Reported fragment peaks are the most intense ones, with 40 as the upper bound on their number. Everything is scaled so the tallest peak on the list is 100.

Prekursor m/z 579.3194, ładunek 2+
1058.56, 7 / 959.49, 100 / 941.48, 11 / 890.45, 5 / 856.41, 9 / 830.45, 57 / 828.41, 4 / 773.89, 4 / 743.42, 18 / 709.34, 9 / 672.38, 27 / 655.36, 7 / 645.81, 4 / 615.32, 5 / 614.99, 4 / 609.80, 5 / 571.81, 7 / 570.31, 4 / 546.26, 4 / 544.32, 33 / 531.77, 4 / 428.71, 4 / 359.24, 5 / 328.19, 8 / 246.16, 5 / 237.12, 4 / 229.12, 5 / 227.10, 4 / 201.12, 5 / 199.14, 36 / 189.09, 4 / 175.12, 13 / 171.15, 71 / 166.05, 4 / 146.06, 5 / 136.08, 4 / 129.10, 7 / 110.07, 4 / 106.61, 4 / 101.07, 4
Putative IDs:
1) VVESAQGQLAR: near certain
Bonds covered: 9 of 10
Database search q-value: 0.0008
Observed mass: 1156.624 Da
Stretches of unproven order: G7-Q8
Peak identities: 175.12: y1; 246.16: y2; 359.24: y3; 544.32: y5; 672.38: y6; 743.42: y7; 830.45: y8; 959.49: y9; 1058.56: y10; 199.14: b2; 328.19: b3; 655.36: y6-NH3; 941.48: y9-H2O; 171.15: a2; 570.31: p-H2O²⁺; 201.12: internal VE-CO; 229.12: internal VE; 101.07: imm Q

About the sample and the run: The sample was taken from Desulfofundulus sp. TPOSR. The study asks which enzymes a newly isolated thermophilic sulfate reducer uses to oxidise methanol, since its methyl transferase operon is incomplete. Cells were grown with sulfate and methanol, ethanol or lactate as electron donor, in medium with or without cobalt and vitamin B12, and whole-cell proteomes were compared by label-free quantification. Enzymatic digestion was performed using trypsin. Run on Orbitrap Exploris 480, fragmented with HCD.